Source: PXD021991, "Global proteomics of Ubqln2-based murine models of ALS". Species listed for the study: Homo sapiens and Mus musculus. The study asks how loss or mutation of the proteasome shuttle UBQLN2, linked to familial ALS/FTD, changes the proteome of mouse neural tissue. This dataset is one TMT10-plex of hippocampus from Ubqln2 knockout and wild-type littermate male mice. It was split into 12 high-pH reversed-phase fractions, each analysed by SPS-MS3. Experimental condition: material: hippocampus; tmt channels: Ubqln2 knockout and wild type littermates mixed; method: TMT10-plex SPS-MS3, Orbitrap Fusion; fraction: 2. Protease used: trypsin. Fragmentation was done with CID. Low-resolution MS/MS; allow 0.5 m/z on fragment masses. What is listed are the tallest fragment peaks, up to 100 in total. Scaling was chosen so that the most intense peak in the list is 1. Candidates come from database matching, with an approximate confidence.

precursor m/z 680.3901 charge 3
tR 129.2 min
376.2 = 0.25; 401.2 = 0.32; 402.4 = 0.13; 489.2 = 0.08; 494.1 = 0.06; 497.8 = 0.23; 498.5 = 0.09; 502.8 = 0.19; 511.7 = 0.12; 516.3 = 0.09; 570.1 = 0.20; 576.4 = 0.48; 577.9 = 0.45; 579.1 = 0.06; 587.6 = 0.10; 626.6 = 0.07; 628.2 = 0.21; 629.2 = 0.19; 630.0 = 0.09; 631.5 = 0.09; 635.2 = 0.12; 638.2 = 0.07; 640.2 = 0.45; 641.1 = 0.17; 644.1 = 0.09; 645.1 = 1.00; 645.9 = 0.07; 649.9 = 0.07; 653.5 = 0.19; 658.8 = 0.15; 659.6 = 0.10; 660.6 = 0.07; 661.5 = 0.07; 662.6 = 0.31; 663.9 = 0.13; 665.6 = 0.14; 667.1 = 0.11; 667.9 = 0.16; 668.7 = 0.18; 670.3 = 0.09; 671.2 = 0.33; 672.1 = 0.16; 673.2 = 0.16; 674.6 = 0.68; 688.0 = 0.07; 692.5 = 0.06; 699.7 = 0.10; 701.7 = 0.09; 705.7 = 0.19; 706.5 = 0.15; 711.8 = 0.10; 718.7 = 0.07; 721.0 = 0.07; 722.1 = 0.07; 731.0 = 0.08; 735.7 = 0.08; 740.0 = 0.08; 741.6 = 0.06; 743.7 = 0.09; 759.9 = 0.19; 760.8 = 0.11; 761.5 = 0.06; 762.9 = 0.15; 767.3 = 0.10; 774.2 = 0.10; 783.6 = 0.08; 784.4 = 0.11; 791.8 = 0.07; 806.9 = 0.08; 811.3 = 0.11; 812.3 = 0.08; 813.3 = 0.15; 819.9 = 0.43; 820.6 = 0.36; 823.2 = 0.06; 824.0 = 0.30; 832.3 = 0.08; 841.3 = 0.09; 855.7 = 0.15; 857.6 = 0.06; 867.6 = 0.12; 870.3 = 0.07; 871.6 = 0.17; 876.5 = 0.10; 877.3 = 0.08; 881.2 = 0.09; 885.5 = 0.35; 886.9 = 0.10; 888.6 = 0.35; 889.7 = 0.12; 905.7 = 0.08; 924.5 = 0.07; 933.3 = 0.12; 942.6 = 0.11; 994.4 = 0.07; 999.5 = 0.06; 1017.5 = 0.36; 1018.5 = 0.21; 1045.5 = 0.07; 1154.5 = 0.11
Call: (+229.16)-VAVATLTHEQMIDLLR (prob. 99%)
Mods: a TMT 6/10/11-plex tag on the N-terminus | Intensity explained: 36% | Backbone bonds with an ion: 9 of 15 | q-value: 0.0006 | Neutral mass: 2038.148 Da
Explained peaks: 401.2 (y3), 511.7 (b8++), 516.3 (y4), 576.4 (b9++), 577.9 (y9++), 628.2 (y10++), 640.2 (b10++), 671.2 (b5), 672.1 (b5 isotope), 674.6 (parent-H2O+++), 784.4 (b6), 819.9 (b13++), 867.6 (b7-H2O or b14-H2O++), 876.5 (b14++), 885.5 (b7), 888.6 (y7), 889.7 (y7 isotope), 999.5 (y8-H2O), 1017.5 (y8), 1018.5 (y8 isotope), 1154.5 (y9)